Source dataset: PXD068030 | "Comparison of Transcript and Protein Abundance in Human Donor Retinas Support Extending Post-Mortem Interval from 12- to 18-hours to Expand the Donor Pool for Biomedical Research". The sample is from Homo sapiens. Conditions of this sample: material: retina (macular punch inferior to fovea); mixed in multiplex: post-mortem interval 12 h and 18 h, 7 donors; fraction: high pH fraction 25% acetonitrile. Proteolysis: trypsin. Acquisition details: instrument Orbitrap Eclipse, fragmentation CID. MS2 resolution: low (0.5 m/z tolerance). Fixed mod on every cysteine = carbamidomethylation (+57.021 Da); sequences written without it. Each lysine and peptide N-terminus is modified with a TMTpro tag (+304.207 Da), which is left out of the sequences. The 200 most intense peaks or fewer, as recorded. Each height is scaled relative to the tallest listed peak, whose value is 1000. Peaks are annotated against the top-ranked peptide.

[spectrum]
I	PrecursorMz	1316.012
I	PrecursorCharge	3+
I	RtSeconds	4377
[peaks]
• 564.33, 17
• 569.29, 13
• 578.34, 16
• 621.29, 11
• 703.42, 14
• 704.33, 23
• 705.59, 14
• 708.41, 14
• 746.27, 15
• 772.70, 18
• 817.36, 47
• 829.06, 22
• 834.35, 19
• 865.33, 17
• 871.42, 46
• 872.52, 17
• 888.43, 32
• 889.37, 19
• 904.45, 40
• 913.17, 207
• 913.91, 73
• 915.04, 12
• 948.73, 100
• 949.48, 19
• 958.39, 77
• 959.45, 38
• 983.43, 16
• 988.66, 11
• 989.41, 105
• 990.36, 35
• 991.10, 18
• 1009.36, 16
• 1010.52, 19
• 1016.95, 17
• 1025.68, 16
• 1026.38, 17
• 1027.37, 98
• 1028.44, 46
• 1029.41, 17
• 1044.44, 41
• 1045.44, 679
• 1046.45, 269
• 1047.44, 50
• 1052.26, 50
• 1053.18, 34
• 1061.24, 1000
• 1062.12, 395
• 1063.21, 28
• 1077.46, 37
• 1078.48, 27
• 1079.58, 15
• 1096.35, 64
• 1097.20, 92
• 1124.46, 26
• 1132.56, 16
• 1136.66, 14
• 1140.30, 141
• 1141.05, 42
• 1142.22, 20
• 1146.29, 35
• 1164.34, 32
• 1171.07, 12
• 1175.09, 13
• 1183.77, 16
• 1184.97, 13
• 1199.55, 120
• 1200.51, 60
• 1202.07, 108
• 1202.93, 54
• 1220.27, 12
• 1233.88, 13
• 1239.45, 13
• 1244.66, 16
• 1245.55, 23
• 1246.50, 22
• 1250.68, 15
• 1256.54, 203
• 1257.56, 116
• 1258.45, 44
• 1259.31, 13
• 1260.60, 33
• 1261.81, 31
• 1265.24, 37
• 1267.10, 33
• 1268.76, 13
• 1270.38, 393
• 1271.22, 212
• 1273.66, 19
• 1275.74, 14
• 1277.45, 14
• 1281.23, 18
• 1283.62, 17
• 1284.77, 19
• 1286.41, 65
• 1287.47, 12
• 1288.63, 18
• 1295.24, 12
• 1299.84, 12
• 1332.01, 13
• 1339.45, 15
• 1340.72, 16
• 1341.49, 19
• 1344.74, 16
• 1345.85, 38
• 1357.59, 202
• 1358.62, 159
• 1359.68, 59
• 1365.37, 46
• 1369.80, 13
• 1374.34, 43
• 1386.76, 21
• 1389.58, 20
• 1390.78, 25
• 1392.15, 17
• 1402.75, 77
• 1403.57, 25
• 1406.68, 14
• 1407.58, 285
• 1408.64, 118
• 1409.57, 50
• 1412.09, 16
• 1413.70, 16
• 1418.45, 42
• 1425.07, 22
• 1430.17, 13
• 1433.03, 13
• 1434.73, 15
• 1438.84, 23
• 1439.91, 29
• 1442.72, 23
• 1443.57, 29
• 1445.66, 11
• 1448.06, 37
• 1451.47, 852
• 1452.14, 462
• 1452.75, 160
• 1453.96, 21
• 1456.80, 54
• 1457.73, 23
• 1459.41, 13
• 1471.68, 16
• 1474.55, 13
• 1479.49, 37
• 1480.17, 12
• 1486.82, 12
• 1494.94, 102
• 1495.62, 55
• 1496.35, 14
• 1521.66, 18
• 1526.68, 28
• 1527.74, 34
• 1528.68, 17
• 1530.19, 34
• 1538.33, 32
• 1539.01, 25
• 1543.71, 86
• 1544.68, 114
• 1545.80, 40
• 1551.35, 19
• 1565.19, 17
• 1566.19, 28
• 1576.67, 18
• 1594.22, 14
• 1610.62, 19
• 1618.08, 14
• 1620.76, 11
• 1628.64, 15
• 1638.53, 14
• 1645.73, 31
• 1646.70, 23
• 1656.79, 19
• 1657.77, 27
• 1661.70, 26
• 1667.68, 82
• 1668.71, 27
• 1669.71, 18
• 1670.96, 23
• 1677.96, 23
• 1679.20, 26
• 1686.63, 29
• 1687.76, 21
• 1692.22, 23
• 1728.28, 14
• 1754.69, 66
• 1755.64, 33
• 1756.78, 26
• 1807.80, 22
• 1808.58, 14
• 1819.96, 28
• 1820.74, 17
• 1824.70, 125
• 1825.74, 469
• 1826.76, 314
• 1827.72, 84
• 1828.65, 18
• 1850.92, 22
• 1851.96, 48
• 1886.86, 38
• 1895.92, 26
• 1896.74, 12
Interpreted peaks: 817.36: y(7), 888.43: y(8) +A, 989.41: y(9) +T, 1199.55: y(11) +PI, 1256.54: y(12) +G, 1357.59: y(13) +T, 1456.80: y(14) +V, 1543.71: y(15) +S, 913.17: y(18)++ +PAL, 1895.92: y(19) +A, 948.73: y(19)++, 1140.30: y(23)++, 1270.38: y(25)++ +PY, 1402.75: y(28)++ +PPA, 1451.47: y(29)++ +P, 1494.94: y(30)++ +S, 1538.33: y(31)++ +S, 958.39: b(7), 1045.44: b(8) +S, 1407.58: b(12), 1667.68: b(14) +PY, 1754.69: b(15) +S, 1825.74: b(16) +A, 1202.07: b(22)++, 1245.55: b(23)++ +S, 1526.68: y(15)-NH3, 1027.37: b(8)-H2O, 1124.46: b(9)-H2O, 1061.24: y(21)++ or b(19)++, 889.37: y(8) isotope, 959.45: b(7) isotope, 990.36: y(9) isotope, 1028.44: b(8)-H2O isotope, 1046.45: b(8) isotope, 1200.51: y(11) isotope, 1257.56: y(12) isotope, 1358.62: y(13) isotope, 1408.64: b(12) isotope, 1457.73: y(14) isotope, 1668.71: b(14) isotope, 1755.64: b(15) isotope, 1826.76: b(16) isotope, 1896.74: y(19) isotope
Suggested sequence: TSAGSYSSPPPAPYSAPQAPALSVTGPITANSEQIAR (confidence 99%)
Elemental formula: C167[13C]7H274N44[15N]2O58
Species: Homo sapiens
Observed mass: 3945.014 Da